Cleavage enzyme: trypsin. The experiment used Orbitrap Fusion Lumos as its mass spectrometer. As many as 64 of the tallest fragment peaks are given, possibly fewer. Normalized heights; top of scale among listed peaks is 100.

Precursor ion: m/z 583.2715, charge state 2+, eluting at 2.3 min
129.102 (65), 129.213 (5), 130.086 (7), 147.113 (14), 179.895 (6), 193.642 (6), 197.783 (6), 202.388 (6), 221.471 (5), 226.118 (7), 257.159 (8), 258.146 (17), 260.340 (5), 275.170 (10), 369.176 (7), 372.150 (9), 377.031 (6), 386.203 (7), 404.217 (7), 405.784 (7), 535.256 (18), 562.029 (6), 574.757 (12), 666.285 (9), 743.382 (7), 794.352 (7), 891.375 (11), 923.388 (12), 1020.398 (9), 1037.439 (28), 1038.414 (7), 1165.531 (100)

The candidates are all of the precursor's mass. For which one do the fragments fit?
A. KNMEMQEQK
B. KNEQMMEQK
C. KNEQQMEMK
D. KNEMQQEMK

B, that is, KNEQMMEQK.

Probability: 99%
Annotation: 147.113 (y1 +K); 275.170 (y2 +Q); 404.217 (y3 +E); 535.256 (y4 +M); 666.285 (y5 +M); 794.352 (y6 +Q); 923.388 (y7 +E); 1037.439 (y8 +N); 891.375 (b7); 129.102 (y1-H2O); 130.086 (y1-NH3); 257.159 (y2-H2O); 258.146 (y2-NH3); 386.203 (y3-H2O); 1020.398 (y8-NH3); 226.118 (b2-NH3); 574.757 (precursor-NH3^2); 1165.531 (precursor); 372.150 (int. NEQ)